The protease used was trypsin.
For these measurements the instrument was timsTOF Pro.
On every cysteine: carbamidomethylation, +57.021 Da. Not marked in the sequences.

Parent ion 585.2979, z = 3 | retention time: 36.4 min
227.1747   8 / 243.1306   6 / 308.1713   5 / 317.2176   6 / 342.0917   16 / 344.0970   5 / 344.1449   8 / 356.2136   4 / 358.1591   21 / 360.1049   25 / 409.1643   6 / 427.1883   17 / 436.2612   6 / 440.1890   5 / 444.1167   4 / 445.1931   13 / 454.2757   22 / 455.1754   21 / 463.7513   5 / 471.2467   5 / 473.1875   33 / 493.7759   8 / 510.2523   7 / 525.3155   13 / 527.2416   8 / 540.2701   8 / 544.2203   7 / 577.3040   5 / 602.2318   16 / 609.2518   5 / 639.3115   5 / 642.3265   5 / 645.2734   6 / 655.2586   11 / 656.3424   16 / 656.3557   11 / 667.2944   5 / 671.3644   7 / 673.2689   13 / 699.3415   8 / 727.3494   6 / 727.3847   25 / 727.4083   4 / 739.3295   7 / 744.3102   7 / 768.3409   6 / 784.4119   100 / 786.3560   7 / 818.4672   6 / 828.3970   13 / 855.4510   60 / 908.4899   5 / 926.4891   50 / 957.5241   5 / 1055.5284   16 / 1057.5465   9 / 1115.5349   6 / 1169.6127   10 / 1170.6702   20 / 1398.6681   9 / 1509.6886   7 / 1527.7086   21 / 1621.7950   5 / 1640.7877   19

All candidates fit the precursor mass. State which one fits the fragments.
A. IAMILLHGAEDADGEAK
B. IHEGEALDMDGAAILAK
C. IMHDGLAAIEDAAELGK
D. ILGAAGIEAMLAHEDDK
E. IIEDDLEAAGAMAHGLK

E, that is, IIEDDLEAAGAMAHGLK.

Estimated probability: 0.99
Peak assignments: [(317.2176, "y3"), (454.2757, "y4"), (525.3155, "y5"), (656.3557, "y6"), (727.3847, "y7"), (784.4119, "y8"), (855.4510, "y9"), (926.4891, "y10"), (463.7513, "y10^2"), (1055.5284, "y11"), (642.3265, "y13^2"), (1398.6681, "y14"), (1527.7086, "y15"), (1640.7877, "y16"), (227.1747, "b2"), (356.2136, "b3"), (471.2467, "b4"), (828.3970, "b7"), (1509.6886, "y15-H2O"), (308.1713, "HGL internal"), (342.0917, "EDD-H2O internal"), (344.1449, "DDL internal"), (358.1591, "IED internal"), (360.1049, "EDD internal"), (473.1875, "IEDD internal")]